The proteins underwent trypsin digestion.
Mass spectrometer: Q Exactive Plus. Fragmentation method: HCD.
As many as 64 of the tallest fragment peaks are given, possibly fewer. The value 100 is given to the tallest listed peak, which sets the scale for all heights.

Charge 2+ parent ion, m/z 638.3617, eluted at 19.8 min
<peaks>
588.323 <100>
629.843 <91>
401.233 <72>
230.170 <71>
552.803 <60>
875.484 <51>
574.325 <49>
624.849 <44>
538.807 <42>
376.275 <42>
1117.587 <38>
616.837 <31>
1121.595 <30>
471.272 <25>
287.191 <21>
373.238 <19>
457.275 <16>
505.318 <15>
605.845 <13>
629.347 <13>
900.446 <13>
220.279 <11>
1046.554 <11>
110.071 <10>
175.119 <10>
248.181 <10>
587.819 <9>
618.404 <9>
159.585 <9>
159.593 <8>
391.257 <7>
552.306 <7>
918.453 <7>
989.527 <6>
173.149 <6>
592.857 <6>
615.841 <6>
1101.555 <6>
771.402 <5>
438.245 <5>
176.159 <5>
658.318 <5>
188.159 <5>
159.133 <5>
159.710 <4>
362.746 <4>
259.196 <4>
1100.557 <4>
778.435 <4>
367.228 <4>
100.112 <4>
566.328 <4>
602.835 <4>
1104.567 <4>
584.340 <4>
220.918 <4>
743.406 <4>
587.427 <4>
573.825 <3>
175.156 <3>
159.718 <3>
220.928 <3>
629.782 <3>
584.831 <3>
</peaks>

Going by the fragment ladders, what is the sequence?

The precursor is at m/z 638.3617, its charge is 2+, and its neutral mass is 1274.709 Da.

y ions in order from the C-terminus, measured from water plus a proton (19.018):
y1 376.275: +357.257 = K(+229.16)
y2 505.318: +129.043 = E
y3 618.404: +113.086 = L/I
y4 778.435: +160.031 = C(+57.02)
y5 875.484: +97.049 = P
y6 989.527: +114.043 = N
From the end of the y ladder to the whole peptide (MH+): 286.19 = G with the terminal +229.16

The b ions, taken from the N-terminus, build up from a proton (1.007):
b1 287.191: +286.184 = G with the terminal +229.16
b2 401.233: +114.042 = N
b4 658.318: +257.085 = a gap consistent with C(+57.02) + P, or E + Q
b5 771.402: +113.084 = L/I
b6 900.446: +129.044 = E
Beyond the last b ion, up to the whole peptide (MH+, less water): 357.26 = K(+229.16)

This spectrum was matched to [TMT6plex]-GNPC[Carbamidomethyl]LEK[TMT6plex], which has a computed mass of 1274.706 Da. These steps cannot tell L from I.

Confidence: 0.99
Explained peaks: 230.170 is whole tag; 259.196 is a1; 287.191 is b1; 373.238 is a2; 376.275 is y1; 401.233 is b2; 438.245 is y5^2; 505.318 is y2; 618.404 is y3; 629.347 is precursor-H2O^2; 629.843 is precursor-NH3^2; 658.318 is b4; 743.406 is a5; 771.402 is b5; 778.435 is y4; 875.484 is y5; 900.446 is b6; 989.527 is y6